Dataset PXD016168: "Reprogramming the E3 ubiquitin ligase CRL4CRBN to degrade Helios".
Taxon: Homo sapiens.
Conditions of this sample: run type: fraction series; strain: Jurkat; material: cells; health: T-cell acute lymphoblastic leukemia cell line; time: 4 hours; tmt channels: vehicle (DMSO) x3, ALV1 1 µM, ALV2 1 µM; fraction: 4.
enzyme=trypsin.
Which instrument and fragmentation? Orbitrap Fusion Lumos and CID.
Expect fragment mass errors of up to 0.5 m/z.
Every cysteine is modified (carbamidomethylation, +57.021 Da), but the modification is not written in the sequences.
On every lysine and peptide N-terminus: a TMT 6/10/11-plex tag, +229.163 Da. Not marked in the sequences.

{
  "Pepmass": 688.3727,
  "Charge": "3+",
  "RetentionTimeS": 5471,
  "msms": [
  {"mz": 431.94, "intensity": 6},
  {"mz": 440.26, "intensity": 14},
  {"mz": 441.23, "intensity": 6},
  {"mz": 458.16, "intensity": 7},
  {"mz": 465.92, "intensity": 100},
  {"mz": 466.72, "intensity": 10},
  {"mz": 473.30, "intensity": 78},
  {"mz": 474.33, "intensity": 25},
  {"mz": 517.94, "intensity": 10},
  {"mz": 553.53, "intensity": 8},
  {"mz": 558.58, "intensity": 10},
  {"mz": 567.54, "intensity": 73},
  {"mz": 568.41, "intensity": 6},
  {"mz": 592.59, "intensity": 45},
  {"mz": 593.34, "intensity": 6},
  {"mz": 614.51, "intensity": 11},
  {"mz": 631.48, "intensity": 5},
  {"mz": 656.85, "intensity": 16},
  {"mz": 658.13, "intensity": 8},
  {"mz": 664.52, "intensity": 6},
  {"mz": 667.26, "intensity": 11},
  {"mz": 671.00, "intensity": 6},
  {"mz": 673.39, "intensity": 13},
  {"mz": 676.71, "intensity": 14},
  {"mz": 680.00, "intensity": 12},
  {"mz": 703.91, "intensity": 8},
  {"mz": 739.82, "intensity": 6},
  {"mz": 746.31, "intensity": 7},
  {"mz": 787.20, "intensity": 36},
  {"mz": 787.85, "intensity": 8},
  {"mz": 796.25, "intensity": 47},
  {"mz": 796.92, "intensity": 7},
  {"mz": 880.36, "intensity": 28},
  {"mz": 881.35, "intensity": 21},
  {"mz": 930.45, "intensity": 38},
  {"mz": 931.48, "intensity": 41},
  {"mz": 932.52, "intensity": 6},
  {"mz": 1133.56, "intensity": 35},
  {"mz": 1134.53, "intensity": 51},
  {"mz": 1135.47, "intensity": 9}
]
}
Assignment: NSFNTSPGVPCSLPK
Chance of being right: 0.90
Molecular formula: C85[13C]8H149N21[15N]2O27S | Calculated monoisotopic mass: 2062.0923 Da | Cleavages seen: 6 of 14 | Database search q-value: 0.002 | From protein: Coiled-coil domain-containing protein 14 (CCDC14, Q49A88) | Precursor neutral mass: 2062.096 Da
Ion assignments:
473.30	y2
673.39	y4
930.45	y6
465.92	y6^2+
592.59	y9^2+
880.36	b6
517.94	b8^2+
1133.56	b9
567.54	b9^2+
739.82	b12^2+
796.25	b13^2+
474.33	y2 isotope